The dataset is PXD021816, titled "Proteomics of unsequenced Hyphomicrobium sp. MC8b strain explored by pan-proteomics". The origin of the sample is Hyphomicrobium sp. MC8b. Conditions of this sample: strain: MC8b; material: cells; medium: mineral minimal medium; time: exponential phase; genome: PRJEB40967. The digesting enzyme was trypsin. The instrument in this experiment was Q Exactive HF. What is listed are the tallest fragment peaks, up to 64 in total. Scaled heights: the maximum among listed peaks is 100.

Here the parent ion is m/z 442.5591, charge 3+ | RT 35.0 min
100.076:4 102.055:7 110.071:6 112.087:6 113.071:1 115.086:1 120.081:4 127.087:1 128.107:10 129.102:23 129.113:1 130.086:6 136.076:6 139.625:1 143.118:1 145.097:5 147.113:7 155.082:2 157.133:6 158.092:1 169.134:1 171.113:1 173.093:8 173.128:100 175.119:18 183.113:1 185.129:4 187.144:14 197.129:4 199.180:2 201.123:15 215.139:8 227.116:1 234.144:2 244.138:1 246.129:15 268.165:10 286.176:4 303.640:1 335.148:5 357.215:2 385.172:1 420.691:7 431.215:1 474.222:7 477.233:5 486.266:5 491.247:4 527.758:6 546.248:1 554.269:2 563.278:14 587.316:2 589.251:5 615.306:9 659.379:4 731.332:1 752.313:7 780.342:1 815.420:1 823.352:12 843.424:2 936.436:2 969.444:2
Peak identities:
y1: 175.12
y3: 491.25
y3^2+: 246.13
y4^2+: 303.64
y5^2+: 385.17
y6^2+: 420.69
y7^2+: 477.23
y8^2+: 527.76
y9^2+: 563.28
b2: 201.12
y1-NH3: 158.09
y3-NH3: 474.22
y4-NH3: 589.25
y5-NH3: 752.31
y6-NH3: 823.35
y7-NH3: 936.44
y9-H2O^2+: 554.27
b2-H2O: 183.11
a2: 173.13
internal AT-CO: 145.10
internal AT-H2O: 155.08
internal LA-CO: 157.13
internal AT: 173.09
internal LA: 185.13
internal TL-CO: 187.14
internal TL-H2O: 197.13
internal TL: 215.14
internal LAT-H2O: 268.17
internal LAT: 286.18
internal ATLA: 357.22
imm. R-NH3: 112.09
imm. R: 129.11
imm. Y: 136.08
Top candidate: SLATLAYDC(+57.02)RR, probability 99%
Chemical formula: C55H92N18O18S
Monoisotopic mass: 1324.6558 Da
Precursor mass error: -0.2 ppm
Intensity explained: 72%
Order taken from the database: S1-L2, C9-R10